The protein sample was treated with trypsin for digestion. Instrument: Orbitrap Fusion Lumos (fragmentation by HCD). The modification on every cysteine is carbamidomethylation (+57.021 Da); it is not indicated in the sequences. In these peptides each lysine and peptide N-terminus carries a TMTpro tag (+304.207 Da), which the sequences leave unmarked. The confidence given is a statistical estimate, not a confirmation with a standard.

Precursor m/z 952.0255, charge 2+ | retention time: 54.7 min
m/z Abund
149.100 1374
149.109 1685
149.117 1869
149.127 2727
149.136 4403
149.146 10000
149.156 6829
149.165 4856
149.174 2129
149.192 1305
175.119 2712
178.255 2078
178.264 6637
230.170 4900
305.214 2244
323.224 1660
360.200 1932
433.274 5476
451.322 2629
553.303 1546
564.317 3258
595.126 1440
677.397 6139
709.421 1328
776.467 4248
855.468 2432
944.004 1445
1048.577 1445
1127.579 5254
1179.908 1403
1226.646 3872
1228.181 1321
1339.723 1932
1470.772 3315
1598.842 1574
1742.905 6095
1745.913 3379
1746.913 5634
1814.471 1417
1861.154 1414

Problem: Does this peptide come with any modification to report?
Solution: No.

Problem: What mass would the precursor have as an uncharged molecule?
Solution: 1902.036 Da [(m/z − 1.00728) × 2].

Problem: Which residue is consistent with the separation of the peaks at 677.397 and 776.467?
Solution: The two peaks differ by 99.070; this matches valine (V), residue mass 99.068.

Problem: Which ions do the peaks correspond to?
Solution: {"175.119": "y1", "360.200": "y3", "855.468": "y8", "1127.579": "y11", "1226.646": "y12", "1339.723": "y13", "1470.772": "y14", "433.274": "b1", "564.317": "b2", "677.397": "b3", "776.467": "b4", "1048.577": "b7", "305.214": "tag ion"}

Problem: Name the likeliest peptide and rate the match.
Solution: QMLVSGQGPLVENAR, confident

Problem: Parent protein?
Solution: Haloacid dehalogenase-like hydrolase domain-containing 5 (Hdhd5, Q91WM2), residues 133 to 147.

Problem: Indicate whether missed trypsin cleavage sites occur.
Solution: None.

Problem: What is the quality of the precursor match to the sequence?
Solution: Using the theoretical m/z of 952.0232, one obtains an error of +2.5 ppm.

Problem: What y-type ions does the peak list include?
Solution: y1, y3, y8, y11, y12, y13 and y14.